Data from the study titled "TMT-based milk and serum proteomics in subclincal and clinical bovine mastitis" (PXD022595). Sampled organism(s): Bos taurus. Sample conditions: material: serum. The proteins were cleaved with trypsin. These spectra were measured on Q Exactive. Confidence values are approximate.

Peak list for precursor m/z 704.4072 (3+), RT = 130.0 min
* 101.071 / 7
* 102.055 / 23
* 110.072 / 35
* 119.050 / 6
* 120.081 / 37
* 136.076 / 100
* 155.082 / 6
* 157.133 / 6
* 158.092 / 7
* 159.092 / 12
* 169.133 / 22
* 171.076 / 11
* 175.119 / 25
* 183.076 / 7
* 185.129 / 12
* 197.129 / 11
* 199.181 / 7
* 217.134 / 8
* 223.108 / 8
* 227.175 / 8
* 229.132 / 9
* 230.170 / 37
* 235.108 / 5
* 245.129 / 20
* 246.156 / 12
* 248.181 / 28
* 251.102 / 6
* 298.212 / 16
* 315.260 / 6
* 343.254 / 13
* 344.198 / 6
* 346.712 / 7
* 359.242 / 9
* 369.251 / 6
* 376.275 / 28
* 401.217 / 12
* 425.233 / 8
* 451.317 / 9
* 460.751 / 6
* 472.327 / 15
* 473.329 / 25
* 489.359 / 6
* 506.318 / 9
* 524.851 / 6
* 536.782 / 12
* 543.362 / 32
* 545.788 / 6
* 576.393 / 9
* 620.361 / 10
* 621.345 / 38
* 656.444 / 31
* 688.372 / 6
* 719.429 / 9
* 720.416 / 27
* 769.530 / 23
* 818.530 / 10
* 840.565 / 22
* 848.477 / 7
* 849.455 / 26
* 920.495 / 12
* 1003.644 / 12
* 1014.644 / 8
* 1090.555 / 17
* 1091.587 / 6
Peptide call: (tmt)-LYN(deam)VEATSYALLALLAR (prob. 99%)
Monoisotopic mass: 2110.1877 Da
Backbone bonds with an ion: 14 of 16
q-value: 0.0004
Labelled peaks: 175.12 -> y1; 246.16 -> y2; 359.24 -> y3; 472.33 -> y4; 543.36 -> y5; 656.44 -> y6; 769.53 -> y7; 840.57 -> y8; 343.25 -> b1; 506.32 -> b2; 621.35 -> b3; 720.42 -> b4; 849.46 -> b5; 920.50 -> b6; 158.09 -> y1-17; 229.13 -> y2-17; 1090.56 -> b8-18; 315.26 -> a1; 157.13 -> int AL-28; 185.13 -> int AL; 199.18 -> int LL-28; 223.11 -> int SY-28; 227.18 -> int LL; 235.11 -> int YA; 251.10 -> int SY; 298.21 -> int ALL; 369.25 -> int ALLA; 102.06 -> E immonium; 136.08 -> Y immonium; 230.17 -> cleaved tag